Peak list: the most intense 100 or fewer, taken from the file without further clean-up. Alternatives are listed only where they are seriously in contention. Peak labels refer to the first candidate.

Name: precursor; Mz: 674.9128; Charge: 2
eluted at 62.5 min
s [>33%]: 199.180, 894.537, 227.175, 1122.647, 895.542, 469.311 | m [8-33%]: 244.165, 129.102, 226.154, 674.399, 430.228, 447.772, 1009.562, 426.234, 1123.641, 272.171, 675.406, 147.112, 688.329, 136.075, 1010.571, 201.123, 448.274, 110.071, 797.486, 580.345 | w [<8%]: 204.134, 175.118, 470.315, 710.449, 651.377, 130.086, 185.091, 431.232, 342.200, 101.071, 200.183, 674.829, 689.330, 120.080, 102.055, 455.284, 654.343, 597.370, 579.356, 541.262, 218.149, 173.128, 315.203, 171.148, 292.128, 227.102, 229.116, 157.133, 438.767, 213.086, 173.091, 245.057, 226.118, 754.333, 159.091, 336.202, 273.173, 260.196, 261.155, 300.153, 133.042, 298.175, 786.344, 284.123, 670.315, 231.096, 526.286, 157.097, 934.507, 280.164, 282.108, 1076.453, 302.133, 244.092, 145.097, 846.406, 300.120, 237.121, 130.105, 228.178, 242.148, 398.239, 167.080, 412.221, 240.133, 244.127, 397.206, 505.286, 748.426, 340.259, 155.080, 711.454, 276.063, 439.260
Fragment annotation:
101.07 → imm Q
129.10 → y1-H2O+
130.09 → y1-NH3+
130.11 → y1-H2O+ isotope
147.11 → y1+
157.10 → internal-PS-CO
167.08 → internal-PS-H2O
173.13 → internal-SL-CO
185.09 → internal-PS
199.18 → a2+
200.18 → a2+ isotope
201.12 → internal-SL
213.09 → internal-DP
226.12 → internal-QP
226.15 → y2-H2O+
227.18 → b2+
228.18 → b2+ isotope
229.12 → internal-LD
242.15 → internal-LQ
244.17 → y2+
280.16 → internal-PSL-H2O
282.11 → internal-DPS-H2O
298.18 → internal-PSL
300.12 → internal-DPS
340.26 → b3+
342.20 → internal-ILD
426.23 → internal-PSLQ
438.77 → y8-H2O++
439.26 → y8-NH3++
447.77 → y8++
448.27 → y8++ isotope
455.28 → b4+
469.31 → y4+
470.32 → y4+ isotope
505.29 → y9++
580.35 → y5-NH3+
597.37 → y5+
651.38 → internal-PSLQPK
710.45 → y6+
711.45 → y6+ isotope
797.49 → y7+
894.54 → y8+
895.54 → y8+ isotope
1009.56 → y9+
1010.57 → y9+ isotope
1122.65 → y10+
1123.64 → y10+ isotope
Suggested sequence: IILDPSLQPKPK
Confidence: 99%
Mods: none
Monoisotopic mass: 1347.8126 Da
Bond coverage: 9 of 11
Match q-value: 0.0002
Protein's organism: Mytilus edulis
Observed mass: 1347.811 Da
Stretches of unproven order: P9-K10

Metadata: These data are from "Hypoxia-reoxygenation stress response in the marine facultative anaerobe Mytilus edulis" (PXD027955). The sample derives from Mytilus edulis. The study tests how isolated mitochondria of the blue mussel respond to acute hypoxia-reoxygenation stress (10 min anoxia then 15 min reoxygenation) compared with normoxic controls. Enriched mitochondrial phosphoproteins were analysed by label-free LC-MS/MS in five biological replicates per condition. Recorded for this sample: material: digestive gland mitochondria; extract: phosphoprotein enrichment; treatment: hypoxia-reoxygenation (10 min anoxia, 15 min reoxygenation). The proteins were cleaved with trypsin. The instrument in this experiment was Q Exactive.